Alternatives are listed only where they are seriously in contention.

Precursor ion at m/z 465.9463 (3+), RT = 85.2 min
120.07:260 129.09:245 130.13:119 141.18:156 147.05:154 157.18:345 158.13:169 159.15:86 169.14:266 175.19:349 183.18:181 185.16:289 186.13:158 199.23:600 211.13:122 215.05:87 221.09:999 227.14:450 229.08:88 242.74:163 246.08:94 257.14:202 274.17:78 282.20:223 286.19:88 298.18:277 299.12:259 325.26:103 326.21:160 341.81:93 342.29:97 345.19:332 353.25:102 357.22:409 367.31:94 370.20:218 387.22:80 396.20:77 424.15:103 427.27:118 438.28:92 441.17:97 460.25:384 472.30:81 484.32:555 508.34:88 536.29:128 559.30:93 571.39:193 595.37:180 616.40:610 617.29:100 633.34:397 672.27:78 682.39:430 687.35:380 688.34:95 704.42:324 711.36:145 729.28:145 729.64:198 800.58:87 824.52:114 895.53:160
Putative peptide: LANALALGTSPIVR, probability 0.99
Elemental formula: C62H110N18O18 | Calculated monoisotopic mass: 1394.8245 Da | Cleavages seen: 8 of 13 | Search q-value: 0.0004 | From protein: Zeta-carotene desaturase, chloroplastic/chromoplastic (AB1Y20_017035, A0AB34IC97) | Residues: 194-207 | Species: Prymnesium parvum | Observed mass: 1394.817 Da | Order not shown by the fragments: L1-A2, N3-A4, L5-G8
Peak identities: 484.32 (y4), 460.25 (precursor-18^3), 175.19 (y1), 157.18 (a2 or y1-18), 185.16 (b2), 282.20 (b3-17), 370.20 (b4), 257.14 (y2-17), 571.39 (y5), 895.53 (y9-18 or b10-17), 325.26 (b7-18^2), 353.25 (b4-17), 342.29 (a4), 286.19 (y5^2), 387.22 (y3), 672.27 (y6), 274.17 (y2)

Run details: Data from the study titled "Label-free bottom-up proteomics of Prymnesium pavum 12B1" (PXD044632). Taxonomy: Prymnesium parvum. Sample details: strain: 12B1; material: lyophilized cell pellet; extract: tryptic peptides (urea/SDS lysate). The protein sample was treated with trypsin for digestion. Spectra from Orbitrap Fusion, fragmentation method HCD. The fragment scans are low resolution (about ±0.5 m/z).